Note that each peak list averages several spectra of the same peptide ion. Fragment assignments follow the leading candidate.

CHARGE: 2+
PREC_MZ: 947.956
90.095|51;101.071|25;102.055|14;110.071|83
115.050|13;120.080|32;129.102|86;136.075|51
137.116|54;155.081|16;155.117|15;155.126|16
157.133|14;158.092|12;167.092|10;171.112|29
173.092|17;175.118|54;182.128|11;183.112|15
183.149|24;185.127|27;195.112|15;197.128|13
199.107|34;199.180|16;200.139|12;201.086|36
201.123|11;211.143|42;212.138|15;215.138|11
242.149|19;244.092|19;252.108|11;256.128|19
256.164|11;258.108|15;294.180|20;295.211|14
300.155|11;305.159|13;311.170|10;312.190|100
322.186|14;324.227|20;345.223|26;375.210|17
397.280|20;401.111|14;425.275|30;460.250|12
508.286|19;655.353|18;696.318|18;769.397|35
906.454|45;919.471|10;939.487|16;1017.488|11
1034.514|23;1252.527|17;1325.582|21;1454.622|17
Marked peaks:
mz,ion
175.12,y1
322.19,y2
508.29,y4
655.35,y5
769.40,y6
906.45,y7
1034.51,y8
1325.58,y10
1454.62,y11
200.14,b2
158.09,y1-NH3
305.16,y2-NH3
1017.49,y8-NH3
182.13,b2-H2O
183.11,b2-NH3
295.21,b3-H2O
101.07,immonium Q
102.06,immonium E
110.07,immonium H
120.08,immonium F
Interpretation: KALQEC[Carbamidomethyl]MQHNFSVFR, secure, 99%
Calculated mass: 1893.8978 Da
Intensity explained: 32%
Source protein: Succinate dehydrogenase flavoprotein subunit (sdhA, P0AC41)

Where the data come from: The sample comes from Escherichia coli. For these spectra the fragmentation method was HCD.